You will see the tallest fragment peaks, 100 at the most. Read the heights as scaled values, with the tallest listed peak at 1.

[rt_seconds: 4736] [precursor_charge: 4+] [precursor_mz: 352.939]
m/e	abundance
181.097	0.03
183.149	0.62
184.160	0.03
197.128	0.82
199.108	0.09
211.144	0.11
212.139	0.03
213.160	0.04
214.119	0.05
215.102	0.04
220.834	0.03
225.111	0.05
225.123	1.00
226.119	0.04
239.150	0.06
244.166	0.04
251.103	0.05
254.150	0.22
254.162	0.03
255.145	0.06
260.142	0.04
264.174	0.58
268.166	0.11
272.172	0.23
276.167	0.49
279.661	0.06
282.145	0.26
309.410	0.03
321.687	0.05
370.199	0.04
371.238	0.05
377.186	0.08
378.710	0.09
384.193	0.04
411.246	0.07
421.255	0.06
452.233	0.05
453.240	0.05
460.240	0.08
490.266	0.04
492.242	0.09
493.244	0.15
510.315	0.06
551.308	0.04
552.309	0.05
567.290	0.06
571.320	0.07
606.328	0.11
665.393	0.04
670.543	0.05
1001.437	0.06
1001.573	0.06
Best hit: FKVDYNDVRPR [99%]
Modifications: none | Backbone bonds with an ion: 6 of 10 | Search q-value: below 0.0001 | Protein match: Type I restriction enzyme endonuclease subunit (hsdR, Q8KBB1) | Position in protein: 511-521 | Taxon: Chlorobaculum tepidum | Precursor neutral mass: 1407.727 Da
Interpreted peaks: y2-H2O at 254.162; y2-NH3 at 255.145; y4 2+ at 264.174; y2 at 272.172; y5 2+ at 321.687; y6-NH3 2+ at 370.199; y6 2+ at 378.710; b6 2+ at 384.193; y3-NH3 at 411.246; y7 2+ at 460.240; b4 at 490.266; y4-NH3 at 510.315; y9 2+ at 567.290

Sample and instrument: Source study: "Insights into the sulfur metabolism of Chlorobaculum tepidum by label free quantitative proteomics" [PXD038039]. The sample material stems from Chlorobaculum tepidum TLS. Sample details: material: whole cell lysate; time: 20 hours post incubation. The digest was prepared with trypsin. The data were collected using HCD fragmentation.